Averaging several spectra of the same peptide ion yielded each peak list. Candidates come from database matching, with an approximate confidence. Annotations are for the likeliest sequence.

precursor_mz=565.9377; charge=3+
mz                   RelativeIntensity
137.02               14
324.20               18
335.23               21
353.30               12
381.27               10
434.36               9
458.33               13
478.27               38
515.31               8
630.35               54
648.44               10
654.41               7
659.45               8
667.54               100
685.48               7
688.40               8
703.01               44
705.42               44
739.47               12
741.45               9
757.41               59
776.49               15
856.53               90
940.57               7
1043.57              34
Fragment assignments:
* 335.23 = a(4)
* 458.33 = y(4)-NH3
* 515.31 = y(5)-NH3
* 654.41 = b(7)
* 667.54 = y(12)²⁺
* 703.01 = y(13)²⁺
* 739.47 = y(7)-H2O
* 757.41 = y(7)
* 856.53 = y(8)
Likeliest peptide: AGYAPGHWVQPGQGDR
Probability correct: 0.90
Could also be: none in contention
PTMs: none
Formula: C75H106N24O22
Calculated mass: 1694.7914 Da
Bonds covered: 5 of 15
Residues whose order the peaks leave open: A1-Y3, P5-H7, Q10-R16

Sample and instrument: Sampled organism(s): Zea mays. Ion dissociation was performed by HCD. The fragment scans are low resolution (about ±0.5 m/z).